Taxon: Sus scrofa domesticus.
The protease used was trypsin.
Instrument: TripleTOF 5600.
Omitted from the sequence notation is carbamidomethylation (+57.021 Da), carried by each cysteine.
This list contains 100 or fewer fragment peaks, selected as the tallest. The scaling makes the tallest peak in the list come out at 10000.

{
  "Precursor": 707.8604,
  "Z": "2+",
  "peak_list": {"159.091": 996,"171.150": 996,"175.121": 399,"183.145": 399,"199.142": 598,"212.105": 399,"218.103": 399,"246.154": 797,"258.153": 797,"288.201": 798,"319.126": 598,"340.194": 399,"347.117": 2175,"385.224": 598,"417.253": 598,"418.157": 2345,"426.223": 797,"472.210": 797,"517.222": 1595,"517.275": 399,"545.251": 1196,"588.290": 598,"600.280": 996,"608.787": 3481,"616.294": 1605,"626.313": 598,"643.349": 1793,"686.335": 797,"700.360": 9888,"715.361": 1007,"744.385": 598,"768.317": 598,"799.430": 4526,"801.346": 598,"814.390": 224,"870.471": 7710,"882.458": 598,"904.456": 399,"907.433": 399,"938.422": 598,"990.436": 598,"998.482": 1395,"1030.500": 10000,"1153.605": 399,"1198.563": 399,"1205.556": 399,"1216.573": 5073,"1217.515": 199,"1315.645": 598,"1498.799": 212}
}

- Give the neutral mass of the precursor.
  Computed: 1413.706 Da. Method: (m/z − 1.00728) × 2.

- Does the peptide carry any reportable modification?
  The answer is no.

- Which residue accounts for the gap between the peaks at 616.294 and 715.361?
  It works out to 99.067, which fits valine (V) (residue mass 99.068).

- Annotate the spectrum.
  175.121 (y1 +R), 288.201 (y2 +L), 417.253 (y3 +E), 643.349 (y5 +PE), 700.360 (y6 +G), 799.430 (y7 +V), 870.471 (y8 +A), 1030.500 (y9 +C), 1216.573 (y10 +W), 608.787 (y10++), 1315.645 (y11 +V), 199.142 (b2 +VV), 385.224 (b3 +W), 545.251 (b4 +C), 616.294 (b5 +A), 715.361 (b6 +V), 998.482 (b9 +GPE), 626.313 (y5-NH3), 1198.563 (y10-H2O), 600.280 (y10-NH3++), 171.150 (a2), 347.117 (WC internal), 418.157 (WCA internal), 517.222 (VWCA internal), 159.091 (imm W)

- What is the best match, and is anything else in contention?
  VVWCAVGPEELR
Estimated confidence: almost certain, 99%

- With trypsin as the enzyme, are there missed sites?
  Missed cleavages: none.

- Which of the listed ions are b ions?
  b2, b3, b4, b5, b6 and b9.

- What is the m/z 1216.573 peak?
  m/z 1216.573 is due to y10, that is, the last 10 residues (WCAVGPEELR), charge 1+.